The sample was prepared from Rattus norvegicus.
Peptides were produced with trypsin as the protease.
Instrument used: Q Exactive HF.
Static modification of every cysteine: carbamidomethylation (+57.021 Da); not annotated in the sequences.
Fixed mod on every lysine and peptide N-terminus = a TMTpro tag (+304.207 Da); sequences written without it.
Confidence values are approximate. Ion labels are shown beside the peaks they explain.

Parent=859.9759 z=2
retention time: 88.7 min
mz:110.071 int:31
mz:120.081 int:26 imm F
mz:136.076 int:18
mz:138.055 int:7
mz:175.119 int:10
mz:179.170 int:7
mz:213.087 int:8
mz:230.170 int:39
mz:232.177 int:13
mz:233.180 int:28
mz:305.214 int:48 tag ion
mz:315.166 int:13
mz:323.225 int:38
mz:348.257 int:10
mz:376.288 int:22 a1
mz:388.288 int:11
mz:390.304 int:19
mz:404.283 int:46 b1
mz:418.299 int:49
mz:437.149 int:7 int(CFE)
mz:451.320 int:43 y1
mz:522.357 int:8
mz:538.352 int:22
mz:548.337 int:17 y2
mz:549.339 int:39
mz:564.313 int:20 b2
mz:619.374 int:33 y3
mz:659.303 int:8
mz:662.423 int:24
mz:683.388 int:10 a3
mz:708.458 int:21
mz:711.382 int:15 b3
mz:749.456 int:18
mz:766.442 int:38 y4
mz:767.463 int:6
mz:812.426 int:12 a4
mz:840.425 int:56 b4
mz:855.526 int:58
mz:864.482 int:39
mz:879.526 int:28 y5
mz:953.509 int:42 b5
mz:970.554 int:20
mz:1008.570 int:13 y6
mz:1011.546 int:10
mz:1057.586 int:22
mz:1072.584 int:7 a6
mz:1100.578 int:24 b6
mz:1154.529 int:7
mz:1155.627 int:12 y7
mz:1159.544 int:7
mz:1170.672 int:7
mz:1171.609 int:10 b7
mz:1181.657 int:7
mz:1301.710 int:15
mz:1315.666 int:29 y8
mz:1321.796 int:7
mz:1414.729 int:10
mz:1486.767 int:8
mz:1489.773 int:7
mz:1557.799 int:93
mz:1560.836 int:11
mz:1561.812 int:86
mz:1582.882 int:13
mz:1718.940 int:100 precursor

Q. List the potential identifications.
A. VCFELFAD(-h2o)K
Assignment confidence: probable, 90%
Lower-ranked matches: -

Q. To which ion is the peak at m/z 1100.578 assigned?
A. m/z 1100.578 represents b6, namely the first 6 residues (VCFELF), charge 1+.

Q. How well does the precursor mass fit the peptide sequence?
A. Calc. m/z 859.9752, error +0.8 ppm.

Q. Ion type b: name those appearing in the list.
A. b1, b2, b3, b4, b5, b6 and b7.

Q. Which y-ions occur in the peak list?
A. y1, y2, y3, y4, y5, y6, y7 and y8.